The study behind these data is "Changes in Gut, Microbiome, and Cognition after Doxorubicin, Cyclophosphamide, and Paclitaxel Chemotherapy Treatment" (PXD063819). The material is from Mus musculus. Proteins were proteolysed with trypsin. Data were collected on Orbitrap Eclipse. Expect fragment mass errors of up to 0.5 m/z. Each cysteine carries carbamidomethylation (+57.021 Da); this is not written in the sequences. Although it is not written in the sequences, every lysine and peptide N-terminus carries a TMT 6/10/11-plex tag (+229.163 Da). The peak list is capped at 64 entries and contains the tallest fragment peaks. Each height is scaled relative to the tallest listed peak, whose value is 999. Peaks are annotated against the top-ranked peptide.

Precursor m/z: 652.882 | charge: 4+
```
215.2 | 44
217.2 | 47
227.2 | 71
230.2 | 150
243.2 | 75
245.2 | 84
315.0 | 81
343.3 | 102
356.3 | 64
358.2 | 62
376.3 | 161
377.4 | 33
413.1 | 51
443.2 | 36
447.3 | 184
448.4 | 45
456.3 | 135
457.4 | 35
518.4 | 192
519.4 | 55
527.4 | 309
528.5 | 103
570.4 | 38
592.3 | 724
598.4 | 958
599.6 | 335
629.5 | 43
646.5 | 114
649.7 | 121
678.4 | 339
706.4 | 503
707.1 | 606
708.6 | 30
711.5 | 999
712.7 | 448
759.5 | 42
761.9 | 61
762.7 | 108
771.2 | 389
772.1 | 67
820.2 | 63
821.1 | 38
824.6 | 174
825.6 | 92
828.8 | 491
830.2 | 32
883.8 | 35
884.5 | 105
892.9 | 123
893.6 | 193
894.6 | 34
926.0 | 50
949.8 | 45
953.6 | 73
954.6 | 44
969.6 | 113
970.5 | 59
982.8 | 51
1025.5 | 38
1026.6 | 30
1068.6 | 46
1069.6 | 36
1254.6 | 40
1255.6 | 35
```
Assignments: 376.3 [y1 +K]; 447.3 [y2 +A]; 343.3 [y4^2 +HT]; 649.7 [y10^2]; 707.1 [y11^2 +D]; 892.9 [y16^2]; 949.8 [y17^2 +I]; 711.5 [b5]; 824.6 [b6 +I]; 646.5 [y18-18^3]; 953.6 [b18-18^2]; 377.4 [y1+i]; 448.4 [y2+i]; 712.7 [b5+i]; 825.6 [b6+i]
Peptide: VIVIGIGNSGGDLAVEISHTAK - 90% / LLAALLEDEGGNGRPLLQAAK selected as M+1 - 5%
The fragments do not clearly separate these candidates.
Mods: only the fixed ones
Monoisotopic mass: 2607.5001 Da
Matched intensity: 33%
Bonds covered: 7 of 21
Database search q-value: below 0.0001
Source protein: Flavin-containing monooxygenase 5 (Fmo5, P97872)
Species: Mus musculus
Observed mass: 2607.499 Da
Residues the ladder does not order: V1-G5, G7-G11, L13-S18, H19-T20